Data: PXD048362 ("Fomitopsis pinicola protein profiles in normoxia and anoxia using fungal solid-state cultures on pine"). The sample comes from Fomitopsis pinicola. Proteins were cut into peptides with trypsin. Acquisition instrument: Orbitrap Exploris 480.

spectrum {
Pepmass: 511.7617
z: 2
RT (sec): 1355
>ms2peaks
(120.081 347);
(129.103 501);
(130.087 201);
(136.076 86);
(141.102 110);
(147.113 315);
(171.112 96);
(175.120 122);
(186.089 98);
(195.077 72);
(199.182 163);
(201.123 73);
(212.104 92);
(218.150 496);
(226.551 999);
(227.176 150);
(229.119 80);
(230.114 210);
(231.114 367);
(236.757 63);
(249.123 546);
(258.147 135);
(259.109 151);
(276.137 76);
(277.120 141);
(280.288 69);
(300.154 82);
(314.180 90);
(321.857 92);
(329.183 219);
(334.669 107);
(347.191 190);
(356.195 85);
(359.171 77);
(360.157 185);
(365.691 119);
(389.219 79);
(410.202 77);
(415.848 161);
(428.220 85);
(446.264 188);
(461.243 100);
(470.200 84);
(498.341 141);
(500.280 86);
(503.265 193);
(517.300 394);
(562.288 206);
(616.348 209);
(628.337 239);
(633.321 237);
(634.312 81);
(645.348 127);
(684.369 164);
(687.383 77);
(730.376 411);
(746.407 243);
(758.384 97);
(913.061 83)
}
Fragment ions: 120.081 [imm F]; 129.103 [y1-H2O]; 130.087 [y1-NH3]; 147.113 [y1]; 201.123 [y2-NH3]; 218.150 [y2]; 249.123 [a2]; 259.109 [b2-H2O]; 277.120 [b2]; 314.180 [y6-H2O++]; 329.183 [y3-H2O]; 347.191 [y3]; 360.157 [b3-H2O]; 446.264 [y4]; 500.280 [y5-NH3]; 517.300 [y5]; 628.337 [y6-NH3]; 746.407 [y7]
Rank 1: EFTQAVEAK
Confidence: high
Molecular formula: C45H71N11O16; Monoisotopic mass: 1021.5080 Da; Intensity explained: 43%; Bonds covered: 6 of 8; Measured neutral mass: 1021.509 Da; Stretches of unproven order: E1-F2, T3-Q4
Probably co-isolated: M[Oxidation]KLNIANPATGEQK (3+), giving 276.137 [b2]; 503.265 [b4]; 562.288 [y5]; 616.348 [b5]; 633.321 [y6]; 730.376 [y7]